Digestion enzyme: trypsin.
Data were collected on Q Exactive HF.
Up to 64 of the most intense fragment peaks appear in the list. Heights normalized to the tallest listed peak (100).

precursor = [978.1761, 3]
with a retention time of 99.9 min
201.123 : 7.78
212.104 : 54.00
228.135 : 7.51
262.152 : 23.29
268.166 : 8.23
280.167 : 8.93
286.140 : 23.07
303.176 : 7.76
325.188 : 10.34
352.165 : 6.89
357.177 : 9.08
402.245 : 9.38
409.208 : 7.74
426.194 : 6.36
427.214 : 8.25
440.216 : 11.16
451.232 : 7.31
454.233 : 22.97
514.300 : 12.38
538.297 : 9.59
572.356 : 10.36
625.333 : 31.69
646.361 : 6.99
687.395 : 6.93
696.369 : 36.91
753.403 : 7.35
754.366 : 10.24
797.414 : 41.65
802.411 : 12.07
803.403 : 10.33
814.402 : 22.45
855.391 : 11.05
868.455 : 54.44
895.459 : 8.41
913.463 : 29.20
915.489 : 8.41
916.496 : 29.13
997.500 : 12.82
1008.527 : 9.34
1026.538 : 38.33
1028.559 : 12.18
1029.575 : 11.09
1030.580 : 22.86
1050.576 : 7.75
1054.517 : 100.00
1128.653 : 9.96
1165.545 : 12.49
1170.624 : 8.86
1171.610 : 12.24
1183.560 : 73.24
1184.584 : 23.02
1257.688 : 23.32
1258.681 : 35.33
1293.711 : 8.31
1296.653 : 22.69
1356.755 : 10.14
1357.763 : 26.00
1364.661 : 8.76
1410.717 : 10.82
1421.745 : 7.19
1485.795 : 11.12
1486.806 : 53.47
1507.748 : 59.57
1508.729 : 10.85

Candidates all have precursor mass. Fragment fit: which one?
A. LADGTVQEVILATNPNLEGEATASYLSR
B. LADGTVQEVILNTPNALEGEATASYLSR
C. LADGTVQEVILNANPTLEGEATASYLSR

LADGTVQEVILATNPNLEGEATASYLSR, choice A. Looking at matched b and y ions, we get 16 for A, 14 for B and 14 for C.

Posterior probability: 90%
Assignments: 1054.52 y10; 1183.56 y11; 1507.75 y14; 868.46 y8; 212.10 internal-NP; 797.41 y7; 1026.54 b10; 696.37 y6; 625.33 y5; 913.46 b9; 262.15 y2; 454.23 internal-PNLE; 1296.65 y12; 814.40 b8; 997.50 y9; 1165.55 y11-H2O; 440.22 b5-H2O; 325.19 internal-PNL; 754.37 y14²⁺; 538.30 y4; 1008.53 b10-H2O; 357.18 b4; 895.46 b9-H2O; 1293.71 b13-H2O; 201.12 internal-TV; 228.14 internal-VQ